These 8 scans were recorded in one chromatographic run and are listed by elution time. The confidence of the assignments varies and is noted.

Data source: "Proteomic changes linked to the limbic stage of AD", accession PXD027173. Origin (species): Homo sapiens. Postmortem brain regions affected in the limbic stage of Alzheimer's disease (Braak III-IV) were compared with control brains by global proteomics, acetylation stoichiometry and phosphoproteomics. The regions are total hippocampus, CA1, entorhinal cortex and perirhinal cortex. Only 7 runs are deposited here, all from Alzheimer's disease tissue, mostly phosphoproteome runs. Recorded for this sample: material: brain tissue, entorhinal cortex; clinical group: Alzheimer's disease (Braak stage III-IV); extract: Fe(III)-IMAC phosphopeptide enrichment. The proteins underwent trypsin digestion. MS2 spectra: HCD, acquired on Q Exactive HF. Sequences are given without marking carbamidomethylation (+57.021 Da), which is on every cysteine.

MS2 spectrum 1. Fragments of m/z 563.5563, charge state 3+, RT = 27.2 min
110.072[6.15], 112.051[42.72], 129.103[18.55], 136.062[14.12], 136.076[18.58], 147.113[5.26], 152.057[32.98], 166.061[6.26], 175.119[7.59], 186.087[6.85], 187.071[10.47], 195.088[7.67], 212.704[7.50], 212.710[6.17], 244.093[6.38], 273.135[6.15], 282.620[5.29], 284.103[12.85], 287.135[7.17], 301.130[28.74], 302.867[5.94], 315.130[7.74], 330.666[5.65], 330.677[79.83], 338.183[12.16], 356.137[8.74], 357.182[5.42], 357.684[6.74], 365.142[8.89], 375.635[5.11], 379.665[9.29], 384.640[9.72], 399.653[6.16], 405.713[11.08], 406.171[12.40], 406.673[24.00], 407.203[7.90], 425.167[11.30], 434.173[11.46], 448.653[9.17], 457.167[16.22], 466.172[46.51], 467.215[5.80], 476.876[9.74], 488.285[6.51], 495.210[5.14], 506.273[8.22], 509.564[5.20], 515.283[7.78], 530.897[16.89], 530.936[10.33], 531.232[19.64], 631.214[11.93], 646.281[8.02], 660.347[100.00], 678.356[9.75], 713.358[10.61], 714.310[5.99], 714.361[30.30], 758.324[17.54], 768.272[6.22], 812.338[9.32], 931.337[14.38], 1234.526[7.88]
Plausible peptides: {"YHGHSM[Oxidation]SDPGVS[Phospho]YR": "very high"}
Explained intensity: 52%; Order not shown by the fragments: Y1-H2, G3-H4, S5-M6, S7-D8, P9-S12
What each peak is: 660.347 is y6-H3PO4+ | 330.677 is y6-H3PO4++ | 466.172 is b8++ | 301.130 is b2+ | 531.232 is prec-H3PO4+++ 13C | 136.076 is immonium Y | 758.324 is y6+ | 530.897 is prec-H3PO4+++ | 457.167 is b8-H2O++ | 931.337 is b8+ | 338.183 is y2+ | 379.665 is y6++ | 365.142 is b6++ | 356.137 is b6-H2O++ | 506.273 is y4-H3PO4+ | 407.203 is y3-H3PO4+ | 195.088 is int HG | 175.119 is y1+ | 399.653 is b7-H2O++ | 273.135 is a2+ | 110.072 is immonium H | 714.310 is y13-H3PO4++ | 467.215 is a4+ | 282.620 is b5-H2O++ | 495.210 is b4+

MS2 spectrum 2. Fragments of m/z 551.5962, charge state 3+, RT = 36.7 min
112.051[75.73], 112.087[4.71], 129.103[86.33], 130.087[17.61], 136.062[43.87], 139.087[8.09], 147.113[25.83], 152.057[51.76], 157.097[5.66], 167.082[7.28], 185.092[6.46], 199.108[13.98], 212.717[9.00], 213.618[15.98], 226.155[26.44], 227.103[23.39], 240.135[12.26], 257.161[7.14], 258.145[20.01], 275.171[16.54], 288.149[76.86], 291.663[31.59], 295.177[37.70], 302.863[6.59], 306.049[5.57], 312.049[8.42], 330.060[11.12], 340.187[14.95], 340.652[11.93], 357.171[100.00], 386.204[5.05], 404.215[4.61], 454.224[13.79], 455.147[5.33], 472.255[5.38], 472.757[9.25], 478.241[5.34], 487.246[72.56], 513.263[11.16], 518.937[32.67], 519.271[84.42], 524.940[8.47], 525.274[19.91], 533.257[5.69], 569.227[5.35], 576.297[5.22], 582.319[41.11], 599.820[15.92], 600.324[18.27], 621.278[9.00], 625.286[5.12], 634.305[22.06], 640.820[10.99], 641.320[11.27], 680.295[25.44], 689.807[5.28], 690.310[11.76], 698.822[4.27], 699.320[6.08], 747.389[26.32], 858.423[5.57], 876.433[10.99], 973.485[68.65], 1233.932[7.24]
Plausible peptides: {"RMS[Phospho]PKPELTEEQK": "very high"}
Explained intensity: 65%; Order not shown by the fragments: R1-M2, P4-K5
What each peak is: 357.171 is b3-H3PO4+ | 129.103 is y1-H2O+ | 288.149 is b2+ | 487.246 is y8++ | 973.485 is y8+ | 582.319 is b5-H3PO4+ | 518.937 is prec-H3PO4+++ | 291.663 is b5-H3PO4++ | 226.155 is int PK | 747.389 is y6+ | 147.113 is y1+ | 680.295 is b5+ | 227.103 is int PE | 634.305 is y5+ | 258.145 is y2-NH3+ | 600.324 is y10++ 13C | 130.087 is y1-NH3+ | 275.171 is y2+ | 599.820 is y10++ | 340.187 is b6-H3PO4++ | 199.108 is int PE-CO | 454.224 is b4-H3PO4+ | 340.652 is b5++ | 641.320 is b11-H3PO4++ 13C | 876.433 is y7+ | 640.820 is b11-H3PO4++ | 257.161 is y2-H2O+ | 699.320 is int PELTEE | 533.257 is y4+ | 858.423 is y7-H2O+ | 478.241 is y8-H2O++ | 455.147 is b3+ | 689.807 is b11++ | 576.297 is b10-H3PO4++ | 625.286 is b10++ | 386.204 is y3-H2O+ | 112.087 is immonium R-NH3 | 404.215 is y3+

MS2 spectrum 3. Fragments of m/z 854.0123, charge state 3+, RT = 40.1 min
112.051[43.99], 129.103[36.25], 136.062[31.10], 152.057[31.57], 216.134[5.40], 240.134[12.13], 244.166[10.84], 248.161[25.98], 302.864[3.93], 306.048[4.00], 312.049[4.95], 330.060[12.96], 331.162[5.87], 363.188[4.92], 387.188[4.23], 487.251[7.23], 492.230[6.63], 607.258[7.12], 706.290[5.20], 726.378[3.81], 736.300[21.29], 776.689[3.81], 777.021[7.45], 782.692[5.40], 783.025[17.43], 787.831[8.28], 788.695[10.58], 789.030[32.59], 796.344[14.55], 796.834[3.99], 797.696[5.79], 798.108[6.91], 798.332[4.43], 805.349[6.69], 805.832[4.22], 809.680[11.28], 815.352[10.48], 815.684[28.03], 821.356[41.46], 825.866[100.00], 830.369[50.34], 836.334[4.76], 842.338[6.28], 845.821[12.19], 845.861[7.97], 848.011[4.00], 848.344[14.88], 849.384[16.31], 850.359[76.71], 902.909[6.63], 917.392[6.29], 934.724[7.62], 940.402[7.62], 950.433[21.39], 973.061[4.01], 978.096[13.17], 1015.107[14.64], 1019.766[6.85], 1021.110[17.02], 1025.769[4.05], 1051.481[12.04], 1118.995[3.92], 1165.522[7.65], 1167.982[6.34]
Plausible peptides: {"KSDGVKESS[Phospho]ES[Phospho]TNTTIEDEDTK": "very low", "KSDGVKES[Phospho]SES[Phospho]TNTTIEDEDTK": "very low", "KSDGVKES[Phospho]S[Phospho]ESTNTTIEDEDTK": "very low", "KSDGVKESSES[Phospho]T[Phospho]NTTIEDEDTK": "very low"}
Positional isomers that this scan does not fully resolve.
What each peak is, assuming the first: 821.356 is prec-H3PO4+++ | 129.103 is y1-H2O+ | 248.161 is y2+ | 950.433 is y8+ | 736.300 is y6+ | 849.384 is y7+ | 848.344 is prec-NH3+++ | 1051.481 is y9+ | 1165.522 is y10+ | 487.251 is b5+ | 607.258 is y5+ | 492.230 is y4+ | 331.162 is b3+ | 216.134 is b2+ | 706.290 is b13-H3PO4++ | 363.188 is y3+ | 848.011 is prec-H2O+++ | 726.378 is b7-H2O+

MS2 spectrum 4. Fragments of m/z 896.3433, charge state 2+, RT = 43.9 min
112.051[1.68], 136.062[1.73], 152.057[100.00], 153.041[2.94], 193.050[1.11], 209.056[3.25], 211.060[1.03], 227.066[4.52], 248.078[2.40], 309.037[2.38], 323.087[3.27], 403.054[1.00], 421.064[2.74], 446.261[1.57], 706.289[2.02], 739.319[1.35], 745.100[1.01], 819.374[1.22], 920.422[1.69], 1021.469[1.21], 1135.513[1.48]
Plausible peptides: {"ESSDS[Phospho]ANTTIEDEDAK": "low", "ESS[Phospho]DSANTTIEDEDAK": "very low", "ES[Phospho]SDSANTTIEDEDAK": "very low"}
Positional isomers that this scan does not fully resolve.
What each peak is, assuming the first: 706.289 is y6+ | 920.422 is y8+ | 1135.513 is y10+ | 739.319 is y14-H3PO4++ | 819.374 is y7+ | 1021.469 is y9+

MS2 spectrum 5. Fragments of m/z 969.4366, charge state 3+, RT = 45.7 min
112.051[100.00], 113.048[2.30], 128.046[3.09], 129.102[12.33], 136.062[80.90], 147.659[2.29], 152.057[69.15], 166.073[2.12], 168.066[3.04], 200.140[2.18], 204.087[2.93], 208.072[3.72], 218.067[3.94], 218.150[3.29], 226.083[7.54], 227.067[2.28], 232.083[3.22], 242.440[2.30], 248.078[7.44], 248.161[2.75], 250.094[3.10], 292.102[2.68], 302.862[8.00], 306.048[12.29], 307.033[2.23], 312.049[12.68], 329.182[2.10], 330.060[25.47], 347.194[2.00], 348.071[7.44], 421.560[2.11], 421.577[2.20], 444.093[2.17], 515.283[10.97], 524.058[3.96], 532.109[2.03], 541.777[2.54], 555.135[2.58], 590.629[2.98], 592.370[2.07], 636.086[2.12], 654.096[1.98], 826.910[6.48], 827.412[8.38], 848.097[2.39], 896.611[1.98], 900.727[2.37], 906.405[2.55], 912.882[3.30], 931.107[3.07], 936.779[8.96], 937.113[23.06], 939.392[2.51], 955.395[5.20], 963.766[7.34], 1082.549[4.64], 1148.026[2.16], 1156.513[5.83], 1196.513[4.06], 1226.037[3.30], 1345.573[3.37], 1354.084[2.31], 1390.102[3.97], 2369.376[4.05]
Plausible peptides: {"KAEGAATEEEGT[Phospho]PKESEPQAAAEPAEAK": "moderate", "KAEGAAT[Phospho]EEEGTPKESEPQAAAEPAEAK": "very low", "KAEGAATEEEGTPKES[Phospho]EPQAAAEPAEAK": "very low"}
Positional isomers that this scan does not fully resolve.
What each peak is, assuming the first: 937.113 is prec-H3PO4+++ 13C | 129.102 is y1-H2O+ | 515.283 is y5+ | 936.779 is prec-H3PO4+++ | 827.412 is y16++ 13C | 963.766 is prec-NH3+++ | 826.910 is y16++ | 1156.513 is b12-H3PO4+ | 1082.549 is y11+ | 1196.513 is b23++ | 1345.573 is y26-NH3++ | 912.882 is b17++ | 218.150 is y2+ | 541.777 is y11++ | 1354.084 is y26++ | 200.140 is b2+ | 329.182 is b3+ | 347.194 is y3+

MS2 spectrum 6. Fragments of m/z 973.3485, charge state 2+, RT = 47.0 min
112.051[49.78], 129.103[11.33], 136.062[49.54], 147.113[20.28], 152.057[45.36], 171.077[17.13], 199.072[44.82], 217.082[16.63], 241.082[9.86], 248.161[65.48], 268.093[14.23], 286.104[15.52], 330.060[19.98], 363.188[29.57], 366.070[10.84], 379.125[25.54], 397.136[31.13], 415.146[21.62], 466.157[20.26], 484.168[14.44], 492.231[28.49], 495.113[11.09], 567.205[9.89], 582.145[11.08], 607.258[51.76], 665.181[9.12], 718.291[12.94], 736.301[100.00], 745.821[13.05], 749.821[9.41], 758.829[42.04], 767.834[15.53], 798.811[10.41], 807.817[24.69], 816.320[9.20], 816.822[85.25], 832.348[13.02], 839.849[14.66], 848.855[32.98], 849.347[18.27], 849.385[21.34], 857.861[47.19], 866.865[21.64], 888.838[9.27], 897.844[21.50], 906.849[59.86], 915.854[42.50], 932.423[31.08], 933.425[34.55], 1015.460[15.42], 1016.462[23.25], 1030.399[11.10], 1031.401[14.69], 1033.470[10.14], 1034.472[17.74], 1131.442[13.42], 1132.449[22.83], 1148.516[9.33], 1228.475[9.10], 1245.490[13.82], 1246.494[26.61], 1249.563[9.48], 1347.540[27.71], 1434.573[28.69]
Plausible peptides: {"ESS[Phospho]ESTNTT[Phospho]IEDEDTK": "high"}
Explained intensity: 38%; Order not shown by the fragments: E1-S2, S3-T6
What each peak is: 736.301 is y6+ | 248.161 is y2+ | 607.258 is y5+ | 199.072 is b2-H2O+ | 933.425 is y8-H3PO4+ 13C | 932.423 is y8-H3PO4+ | 363.188 is y3+ | 492.231 is y4+ | 415.146 is b4-H3PO4+ | 849.385 is y7+ | 147.113 is y1+ | 217.082 is b2+ | 286.104 is b3-H3PO4+ | 1245.490 is y10+ | 1131.442 is y9+ | 718.291 is y6-H2O+ | 129.103 is y1-H2O+ | 1030.399 is y8+ | 495.113 is b4-H2O+ | 582.145 is b5-H2O+ | 366.070 is b3-H2O+ | 1033.470 is y9-H3PO4+ | 816.320 is y14-H3PO4++ | 1228.475 is y10-NH3+

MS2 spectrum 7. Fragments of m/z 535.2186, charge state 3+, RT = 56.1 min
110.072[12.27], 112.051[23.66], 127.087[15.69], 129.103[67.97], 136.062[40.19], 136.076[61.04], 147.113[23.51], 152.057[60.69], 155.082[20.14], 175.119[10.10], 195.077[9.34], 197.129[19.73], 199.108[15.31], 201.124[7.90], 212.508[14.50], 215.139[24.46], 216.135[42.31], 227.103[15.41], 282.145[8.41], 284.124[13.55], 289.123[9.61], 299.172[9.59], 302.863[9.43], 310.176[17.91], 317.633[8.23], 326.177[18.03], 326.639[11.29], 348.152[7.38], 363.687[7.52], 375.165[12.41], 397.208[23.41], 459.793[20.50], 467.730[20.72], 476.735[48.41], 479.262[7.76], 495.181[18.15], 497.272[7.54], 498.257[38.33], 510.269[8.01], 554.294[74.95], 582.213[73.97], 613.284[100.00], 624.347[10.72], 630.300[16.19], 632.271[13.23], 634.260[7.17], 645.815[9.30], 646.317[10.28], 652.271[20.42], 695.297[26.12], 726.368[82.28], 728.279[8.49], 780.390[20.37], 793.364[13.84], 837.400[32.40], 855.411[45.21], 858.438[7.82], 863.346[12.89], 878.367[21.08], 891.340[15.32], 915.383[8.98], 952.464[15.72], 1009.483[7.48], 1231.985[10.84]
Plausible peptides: {"ELAGHT[Phospho]GYLSCCR": "very high"}
Explained intensity: 19%; Order not shown by the fragments: E1-T6, G7-Y8
What each peak is: 582.213 is y4+ | 136.076 is immonium Y | 695.297 is y5+ | 215.139 is a2+ | 495.181 is y3+ | 891.340 is b8-H2O+ | 632.271 is y11-H3PO4++ | 110.072 is immonium H | 175.119 is y1+ | 915.383 is y7+ | 728.279 is b7-H2O+ | 348.152 is y5++

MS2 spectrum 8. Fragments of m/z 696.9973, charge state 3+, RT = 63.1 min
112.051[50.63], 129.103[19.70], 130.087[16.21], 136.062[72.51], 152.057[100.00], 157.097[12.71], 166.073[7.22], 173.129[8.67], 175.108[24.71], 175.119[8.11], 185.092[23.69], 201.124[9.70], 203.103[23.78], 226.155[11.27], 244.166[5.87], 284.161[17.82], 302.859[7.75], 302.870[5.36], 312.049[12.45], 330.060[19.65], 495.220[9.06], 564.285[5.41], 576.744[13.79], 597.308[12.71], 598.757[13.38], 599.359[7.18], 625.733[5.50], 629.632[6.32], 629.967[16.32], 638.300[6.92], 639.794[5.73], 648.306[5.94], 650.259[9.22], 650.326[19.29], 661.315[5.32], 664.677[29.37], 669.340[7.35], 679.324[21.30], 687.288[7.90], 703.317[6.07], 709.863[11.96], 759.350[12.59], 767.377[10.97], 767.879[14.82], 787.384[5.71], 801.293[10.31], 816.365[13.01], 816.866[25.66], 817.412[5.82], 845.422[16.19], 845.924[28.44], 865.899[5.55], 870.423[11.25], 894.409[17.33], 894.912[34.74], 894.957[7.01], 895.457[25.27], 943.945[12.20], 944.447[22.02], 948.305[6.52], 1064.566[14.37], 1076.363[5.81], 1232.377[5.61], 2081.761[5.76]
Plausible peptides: {"TTVGVDGSLYKT[Phospho]HPQYSR": "high", "TTVGVDGS[Phospho]LYKTHPQYSR": "very low"}
Positional isomers that this scan does not fully resolve.
Explained intensity: 33%; Order not shown by the fragments: D6-T12, P14-S17
What each peak is, assuming the first: 894.912 is y15++ 13C | 845.924 is y15-H3PO4++ 13C | 175.108 is a2+ | 203.103 is b2+ | 185.092 is b2-H2O+ | 944.447 is y16++ 13C | 650.326 is y5+ | 284.161 is b3-H2O+ | 894.409 is y15++ | 845.422 is y15-H3PO4++ | 767.879 is y13-H3PO4++ 13C | 816.365 is y13++ | 943.945 is y16++ | 709.863 is y12-H3PO4++ | 870.423 is y7-H3PO4+ | 767.377 is y13-H3PO4++ | 175.119 is y1+ | 894.957 is y16-H3PO4++ | 629.632 is y16+++ | 787.384 is y6+ | 865.899 is y14++